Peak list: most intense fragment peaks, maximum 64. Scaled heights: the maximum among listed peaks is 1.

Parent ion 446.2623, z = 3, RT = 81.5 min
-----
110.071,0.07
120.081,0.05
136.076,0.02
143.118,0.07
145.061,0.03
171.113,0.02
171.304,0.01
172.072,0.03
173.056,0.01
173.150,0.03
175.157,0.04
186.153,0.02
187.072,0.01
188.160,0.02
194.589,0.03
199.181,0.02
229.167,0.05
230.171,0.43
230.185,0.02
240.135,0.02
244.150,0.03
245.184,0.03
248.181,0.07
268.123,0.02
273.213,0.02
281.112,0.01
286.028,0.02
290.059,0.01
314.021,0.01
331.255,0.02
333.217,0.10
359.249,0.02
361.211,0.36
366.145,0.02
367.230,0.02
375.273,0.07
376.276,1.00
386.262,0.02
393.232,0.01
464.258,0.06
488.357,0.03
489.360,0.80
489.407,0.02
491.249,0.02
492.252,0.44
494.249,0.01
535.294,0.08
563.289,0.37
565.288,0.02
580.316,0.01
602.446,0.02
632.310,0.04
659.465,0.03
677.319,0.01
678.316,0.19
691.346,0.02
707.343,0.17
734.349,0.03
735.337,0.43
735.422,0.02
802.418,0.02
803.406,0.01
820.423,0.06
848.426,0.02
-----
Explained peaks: y1 (376.276), y2 (489.360), y2^2 (245.184), y3 (602.446), y4 (659.465), b1 (361.211), b2 (492.252), b3 (563.289), b4 (678.316), b5 (735.337), b6 (848.426), y1-17 (359.249), a1 (333.217), a2 (464.258), a3 (535.294), a5 (707.343), a6 (820.423), int(GI-28) (143.118), int(N(deam)G-28) (145.061), int(GI) (171.113), int(N(deam)G) (173.056), int(AN(deam)) (187.072), whole tag (230.171)
First choice: (tmt)-MMAN(deam)GILK(tmt)
Est. probability: 99%
Mods: a TMT 6/10/11-plex tag on the N-terminus, deamidation on N4 and a TMT 6/10/11-plex tag on K8
Formula: C53[13C]8H107N11[15N]2O15S2
Precursor error: -0.7 ppm
Share of listed intensity explained: 82%
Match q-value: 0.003
Order not fixed by the main ion series: none

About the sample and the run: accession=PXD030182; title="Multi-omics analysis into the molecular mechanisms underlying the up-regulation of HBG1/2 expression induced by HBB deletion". Sample organism: Homo sapiens. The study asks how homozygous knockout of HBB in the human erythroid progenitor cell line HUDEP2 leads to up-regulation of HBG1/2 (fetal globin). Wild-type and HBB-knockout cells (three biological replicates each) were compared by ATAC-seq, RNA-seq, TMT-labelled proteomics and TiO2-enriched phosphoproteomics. Recorded for this sample: strain: HUDEP2; material: cells; mixed conditions: wild type and HBB knockout. Proteolytic enzyme: trypsin. Fragmentation was carried out by HCD, with LTQ Orbitrap as the instrument.